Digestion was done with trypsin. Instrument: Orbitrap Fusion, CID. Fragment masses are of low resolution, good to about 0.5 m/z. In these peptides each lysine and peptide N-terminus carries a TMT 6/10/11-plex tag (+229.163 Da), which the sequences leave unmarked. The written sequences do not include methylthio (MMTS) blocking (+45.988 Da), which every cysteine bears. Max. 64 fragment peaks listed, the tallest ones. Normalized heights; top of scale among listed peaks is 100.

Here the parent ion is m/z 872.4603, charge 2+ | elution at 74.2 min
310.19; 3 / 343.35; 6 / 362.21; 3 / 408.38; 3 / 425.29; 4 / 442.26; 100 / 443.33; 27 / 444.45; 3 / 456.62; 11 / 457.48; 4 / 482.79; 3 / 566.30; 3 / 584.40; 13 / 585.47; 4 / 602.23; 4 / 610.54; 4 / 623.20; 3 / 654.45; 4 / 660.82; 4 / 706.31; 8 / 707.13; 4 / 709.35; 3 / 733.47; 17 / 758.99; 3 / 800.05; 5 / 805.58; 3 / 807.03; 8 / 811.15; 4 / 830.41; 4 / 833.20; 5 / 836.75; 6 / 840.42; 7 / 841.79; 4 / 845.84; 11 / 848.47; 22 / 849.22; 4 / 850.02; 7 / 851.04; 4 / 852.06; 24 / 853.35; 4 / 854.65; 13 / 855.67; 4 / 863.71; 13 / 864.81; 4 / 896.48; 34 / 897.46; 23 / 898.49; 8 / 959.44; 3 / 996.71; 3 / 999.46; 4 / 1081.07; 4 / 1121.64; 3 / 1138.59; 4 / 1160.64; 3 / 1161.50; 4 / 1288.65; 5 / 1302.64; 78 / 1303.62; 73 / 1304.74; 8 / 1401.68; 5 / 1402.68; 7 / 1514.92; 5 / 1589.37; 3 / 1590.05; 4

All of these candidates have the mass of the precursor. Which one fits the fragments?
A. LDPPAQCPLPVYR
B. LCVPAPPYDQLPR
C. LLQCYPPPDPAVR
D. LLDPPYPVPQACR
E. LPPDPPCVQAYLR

C fits best. Matched b and y ion counts: 3 for A, 4 for B, 12 for C, 5 for D and 4 for E.

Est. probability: 0.99
Identified fragments: 343.35 (b1); 425.29 (y4-NH3); 442.26 (y4); 443.33 (y4 13C); 584.40 (b3); 585.47 (b3 13C); 654.45 (y6); 733.47 (b4); 830.41 (y8-H2O); 848.47 (y8); 863.71 (precursor-H2O++); 896.48 (b5); 897.46 (b5 13C); 1160.64 (y10); 1288.65 (y11); 1302.64 (b9); 1303.62 (b9 13C); 1401.68 (y12)